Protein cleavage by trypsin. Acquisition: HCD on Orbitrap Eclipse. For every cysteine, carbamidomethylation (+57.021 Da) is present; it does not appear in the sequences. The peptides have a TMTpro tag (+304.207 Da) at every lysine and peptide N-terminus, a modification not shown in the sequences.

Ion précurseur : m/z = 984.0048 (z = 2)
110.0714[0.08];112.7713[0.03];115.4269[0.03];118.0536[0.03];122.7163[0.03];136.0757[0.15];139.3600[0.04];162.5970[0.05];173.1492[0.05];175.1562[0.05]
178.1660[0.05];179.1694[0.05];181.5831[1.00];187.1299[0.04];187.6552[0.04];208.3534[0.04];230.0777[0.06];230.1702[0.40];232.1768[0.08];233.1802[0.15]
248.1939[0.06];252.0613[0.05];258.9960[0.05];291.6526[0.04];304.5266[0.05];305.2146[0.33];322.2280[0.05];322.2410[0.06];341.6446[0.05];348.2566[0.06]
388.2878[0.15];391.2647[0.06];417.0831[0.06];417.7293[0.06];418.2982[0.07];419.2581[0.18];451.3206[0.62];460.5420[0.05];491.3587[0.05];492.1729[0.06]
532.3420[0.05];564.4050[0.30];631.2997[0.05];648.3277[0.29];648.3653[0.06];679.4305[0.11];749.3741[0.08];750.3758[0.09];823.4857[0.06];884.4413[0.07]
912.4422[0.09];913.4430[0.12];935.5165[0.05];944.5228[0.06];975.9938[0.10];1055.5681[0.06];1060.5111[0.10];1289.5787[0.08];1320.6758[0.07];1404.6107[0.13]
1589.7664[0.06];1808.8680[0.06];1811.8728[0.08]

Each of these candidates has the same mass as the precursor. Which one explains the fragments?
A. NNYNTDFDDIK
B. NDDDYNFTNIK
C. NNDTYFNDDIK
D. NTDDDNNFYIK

Best fit: C

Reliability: secure, 99%
Ions assigned: 136.08 = imm. Y, 305.21 = intact tag, 391.26 = a1, 419.26 = b1, 451.32 = y1, 492.17 = int FNDD, 564.41 = y2, 631.30 = b3-NH3, 648.33 = b3, 679.43 = y3, 749.37 = b4, 884.44 = a5, 912.44 = b5, 1055.57 = y6